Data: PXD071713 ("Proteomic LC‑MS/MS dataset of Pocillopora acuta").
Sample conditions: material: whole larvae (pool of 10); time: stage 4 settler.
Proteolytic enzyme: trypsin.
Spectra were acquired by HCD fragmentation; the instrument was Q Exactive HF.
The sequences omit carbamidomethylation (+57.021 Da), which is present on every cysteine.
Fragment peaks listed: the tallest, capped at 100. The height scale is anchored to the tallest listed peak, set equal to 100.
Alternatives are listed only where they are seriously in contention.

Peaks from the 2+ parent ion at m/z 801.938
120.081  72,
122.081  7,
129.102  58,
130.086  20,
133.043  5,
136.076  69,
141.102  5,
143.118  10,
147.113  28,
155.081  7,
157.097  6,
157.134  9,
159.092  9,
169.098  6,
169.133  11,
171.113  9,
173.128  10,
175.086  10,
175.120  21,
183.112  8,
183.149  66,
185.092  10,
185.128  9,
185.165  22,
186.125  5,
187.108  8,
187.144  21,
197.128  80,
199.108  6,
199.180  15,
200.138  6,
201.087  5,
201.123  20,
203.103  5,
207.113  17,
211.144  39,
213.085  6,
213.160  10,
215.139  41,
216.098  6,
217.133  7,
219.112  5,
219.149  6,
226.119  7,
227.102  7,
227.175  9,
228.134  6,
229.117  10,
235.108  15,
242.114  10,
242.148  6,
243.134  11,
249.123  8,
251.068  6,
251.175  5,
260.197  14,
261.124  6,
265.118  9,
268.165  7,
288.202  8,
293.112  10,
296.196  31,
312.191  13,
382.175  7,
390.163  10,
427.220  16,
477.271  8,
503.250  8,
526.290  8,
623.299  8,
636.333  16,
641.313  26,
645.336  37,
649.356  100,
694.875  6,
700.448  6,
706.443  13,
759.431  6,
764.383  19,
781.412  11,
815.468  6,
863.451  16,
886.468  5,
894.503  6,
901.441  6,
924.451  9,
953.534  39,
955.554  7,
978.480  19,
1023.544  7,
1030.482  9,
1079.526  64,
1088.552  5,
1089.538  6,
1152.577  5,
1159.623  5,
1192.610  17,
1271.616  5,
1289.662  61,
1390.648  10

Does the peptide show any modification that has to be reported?
The answer is no.

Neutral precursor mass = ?
Multiplying (m/z − 1.00728) by 2 gives a neutral mass of 1601.861 Da.

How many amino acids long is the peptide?
14 residues.

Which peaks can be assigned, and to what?
147.113 y1
260.197 y2
649.356 y5
764.383 y6
863.451 y7
978.480 y8
1079.526 y9
1192.610 y10
1289.662 y11
645.336 y11++
694.875 y12++
215.139 b2
129.102 y1-H2O
130.086 y1-NH3
636.333 y11-H2O++
197.128 b2-H2O
296.196 b3-H2O
187.144 a2
173.128 internal TV-CO
183.112 internal TV-H2O
183.149 internal PL-CO
185.092 internal DP-CO
201.123 internal TV
211.144 internal PL
213.085 internal DP
243.134 internal EL
261.124 internal PY
265.118 internal YE-CO
293.112 internal YE
312.191 internal PLT
390.163 internal PYE
427.220 internal PLTD
503.250 internal PYEL
526.290 internal PLTDV
641.313 internal PLTDVD
136.076 imm(Y)

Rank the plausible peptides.
- ITVPLTDVDPYELK, 99%
Likely co-fragmented peptide: SFFAEEISSM[Oxidation]VLTK (2+, m/z 802.90): b2 235.108, b3 382.175, y7 781.412, y8 894.503, y9 1023.544, y10 1152.577